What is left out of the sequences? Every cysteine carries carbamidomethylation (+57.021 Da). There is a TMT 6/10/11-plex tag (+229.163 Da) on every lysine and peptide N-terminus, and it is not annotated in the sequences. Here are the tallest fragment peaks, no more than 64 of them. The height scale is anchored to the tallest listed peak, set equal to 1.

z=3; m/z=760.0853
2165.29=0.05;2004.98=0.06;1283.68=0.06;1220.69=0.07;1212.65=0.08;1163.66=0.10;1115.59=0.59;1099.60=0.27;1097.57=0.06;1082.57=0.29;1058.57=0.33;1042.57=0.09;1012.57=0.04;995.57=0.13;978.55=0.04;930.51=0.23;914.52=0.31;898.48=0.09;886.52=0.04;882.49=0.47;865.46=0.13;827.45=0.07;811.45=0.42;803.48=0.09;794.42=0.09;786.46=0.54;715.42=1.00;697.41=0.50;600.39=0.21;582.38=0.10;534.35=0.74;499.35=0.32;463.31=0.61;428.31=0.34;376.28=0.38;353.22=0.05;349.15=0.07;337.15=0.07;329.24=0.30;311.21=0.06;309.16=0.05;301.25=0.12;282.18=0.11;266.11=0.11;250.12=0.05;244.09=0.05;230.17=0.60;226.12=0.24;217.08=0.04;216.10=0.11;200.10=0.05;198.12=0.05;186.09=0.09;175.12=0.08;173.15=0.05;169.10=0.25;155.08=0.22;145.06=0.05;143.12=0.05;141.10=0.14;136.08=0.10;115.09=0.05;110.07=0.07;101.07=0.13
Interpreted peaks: no assignments
Putative IDs: unidentified

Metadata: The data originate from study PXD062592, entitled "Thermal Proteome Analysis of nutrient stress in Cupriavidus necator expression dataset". In terms of species, the sample is from Cupriavidus necator H16. The sample was digested using trypsin. Instrument | Q Exactive. Peaks come from MaxQuant's processed lists, in which most multiply charged fragments are given as 1+.